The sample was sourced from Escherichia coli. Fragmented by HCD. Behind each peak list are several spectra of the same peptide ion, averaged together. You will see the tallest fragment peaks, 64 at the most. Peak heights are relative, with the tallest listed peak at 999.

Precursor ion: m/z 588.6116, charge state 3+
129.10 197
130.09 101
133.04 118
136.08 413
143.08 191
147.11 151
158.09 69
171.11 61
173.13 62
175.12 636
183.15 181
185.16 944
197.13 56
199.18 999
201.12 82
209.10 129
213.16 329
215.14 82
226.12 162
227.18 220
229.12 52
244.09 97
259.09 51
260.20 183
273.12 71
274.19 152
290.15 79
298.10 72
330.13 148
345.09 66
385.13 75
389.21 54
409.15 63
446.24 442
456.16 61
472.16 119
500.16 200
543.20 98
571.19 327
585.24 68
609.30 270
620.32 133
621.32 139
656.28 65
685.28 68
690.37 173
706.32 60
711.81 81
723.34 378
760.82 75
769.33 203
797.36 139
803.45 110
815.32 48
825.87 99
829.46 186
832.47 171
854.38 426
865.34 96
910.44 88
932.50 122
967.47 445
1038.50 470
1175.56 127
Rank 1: LLDSC[+57.0215]HALMNYGVDR
P(correct): 0.99
Also possible: none close
PTMs: carbamidomethylation on C5
Theoretical neutral mass: 1762.8131 Da
Matched intensity: 56%
Backbone bonds with an ion: 13 of 14
From protein: Uncharacterized protein YcgB (ycgB, P29013)
Residues the ladder does not order: S4-C5
Ion assignments:
175.12,y1
290.15,y2
389.21,y3
446.24,y4
609.30,y5
723.34,y6
854.38,y7
967.47,y8
1038.50,y9
1175.56,y10
711.81,y12 2+
769.33,y13 2+
825.87,y14 2+
227.18,b2
797.36,b7
910.44,b8
158.09,y1-NH3
273.12,y2-NH3
706.32,y6-NH3
760.82,y13-NH3 2+
199.18,a2
201.12,internal-LD-CO
209.10,internal-HA
229.12,internal-LD
298.10,internal-C[+57.0215]H
385.13,internal-SC[+57.0215]H
456.16,internal-SC[+57.0215]HA
500.16,internal-DSC[+57.0215]H
133.04,imm C(cam)
136.08,imm Y